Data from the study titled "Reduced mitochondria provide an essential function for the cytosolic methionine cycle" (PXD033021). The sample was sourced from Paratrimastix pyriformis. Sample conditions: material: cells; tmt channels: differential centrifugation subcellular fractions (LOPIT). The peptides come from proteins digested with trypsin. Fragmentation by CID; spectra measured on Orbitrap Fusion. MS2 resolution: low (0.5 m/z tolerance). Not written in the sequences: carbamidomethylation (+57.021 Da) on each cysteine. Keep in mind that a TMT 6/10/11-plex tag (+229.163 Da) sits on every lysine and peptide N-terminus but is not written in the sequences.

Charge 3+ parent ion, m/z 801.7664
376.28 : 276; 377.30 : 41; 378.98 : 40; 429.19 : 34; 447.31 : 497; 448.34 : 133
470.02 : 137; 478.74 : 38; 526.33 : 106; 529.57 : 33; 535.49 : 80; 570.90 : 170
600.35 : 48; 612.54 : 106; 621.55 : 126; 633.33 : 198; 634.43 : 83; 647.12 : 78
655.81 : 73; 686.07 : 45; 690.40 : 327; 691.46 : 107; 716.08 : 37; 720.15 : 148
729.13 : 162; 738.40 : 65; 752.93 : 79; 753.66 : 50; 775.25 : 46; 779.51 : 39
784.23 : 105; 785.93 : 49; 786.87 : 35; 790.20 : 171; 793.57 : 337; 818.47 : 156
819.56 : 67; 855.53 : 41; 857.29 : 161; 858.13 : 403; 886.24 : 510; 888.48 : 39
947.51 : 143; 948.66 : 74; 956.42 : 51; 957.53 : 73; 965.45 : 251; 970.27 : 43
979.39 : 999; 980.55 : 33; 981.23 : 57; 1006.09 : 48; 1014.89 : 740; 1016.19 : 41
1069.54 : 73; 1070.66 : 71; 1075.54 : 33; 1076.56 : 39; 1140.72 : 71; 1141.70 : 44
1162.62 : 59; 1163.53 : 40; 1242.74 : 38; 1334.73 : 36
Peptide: HFNQVTIATSQEQGWAK (secure)
Precursor mass error: +1.1 ppm; Explained intensity: 75%; Bonds covered: 13 of 16; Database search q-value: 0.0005; Species: Paratrimastix pyriformis; Residues the ladder does not order: H1-N3, Q4-V5
Peak assignments:
376.28 → y1
377.30 → y1 isotope
447.31 → y2
448.34 → y2 isotope
478.74 → b6++
526.33 → b7-H2O++
535.49 → b7++
570.90 → b8++
600.35 → a3
612.54 → b9-H2O++
621.55 → b9++
633.33 → y3
634.43 → y3 isotope
690.40 → y4
691.46 → y4 isotope
720.15 → b11-H2O++
729.13 → b11++
738.40 → b4-H2O
793.57 → b12++
818.47 → y5
819.56 → y5 isotope
855.53 → b5
857.29 → b13++
886.24 → b14++
888.48 → y14++
947.51 → y6
948.66 → y6 isotope
956.42 → b6
979.39 → b15++
1014.89 → b16++
1069.54 → b7
1075.54 → y7
1140.72 → b8
1141.70 → b8 isotope
1162.62 → y8
1163.53 → y8 isotope
1334.73 → y10